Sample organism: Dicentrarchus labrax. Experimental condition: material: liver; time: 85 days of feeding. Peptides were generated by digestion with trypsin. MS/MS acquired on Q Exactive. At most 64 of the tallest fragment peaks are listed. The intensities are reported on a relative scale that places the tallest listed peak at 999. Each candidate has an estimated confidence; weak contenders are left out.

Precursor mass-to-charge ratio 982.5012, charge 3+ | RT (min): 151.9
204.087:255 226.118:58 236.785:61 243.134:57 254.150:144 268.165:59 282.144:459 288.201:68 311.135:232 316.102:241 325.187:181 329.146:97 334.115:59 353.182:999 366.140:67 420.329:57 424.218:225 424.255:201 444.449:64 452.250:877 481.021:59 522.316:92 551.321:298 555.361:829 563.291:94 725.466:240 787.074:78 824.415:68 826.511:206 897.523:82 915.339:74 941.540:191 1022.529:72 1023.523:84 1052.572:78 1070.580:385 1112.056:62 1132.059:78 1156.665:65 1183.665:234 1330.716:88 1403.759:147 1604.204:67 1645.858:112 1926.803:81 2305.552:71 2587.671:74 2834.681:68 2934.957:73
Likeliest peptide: [-17.0265]-QAVAVVSEGLESFGGQGYIEDTGLPGLLR (99%)
Modifications: cyclisation to pyroglutamate on the N-terminus
Elemental formula: C131H205N33O44
Calculated mass: 2944.4818 Da
Cleavages seen: 14 of 28
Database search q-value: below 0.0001
Neutral mass: 2944.482 Da
Stretches of unproven order: Q1-V3, S7-G9, L10-F13, G14-Q16, G17-Y18, G23-L24, P25-L27, L28-R29
Assigned peaks:
LE internal: 243.134
a3: 254.150
GLP internal: 268.165
b3: 282.144
y2: 288.201
a4: 325.187
b4: 353.182
a5: 424.255
b5: 452.250
b6: 551.321
y5: 555.361
y7: 725.466
b9: 824.415
y8: 826.511
y9: 941.540
y10-H2O: 1052.572
y10: 1070.580
y11: 1183.665
y13: 1403.759
y16: 1645.858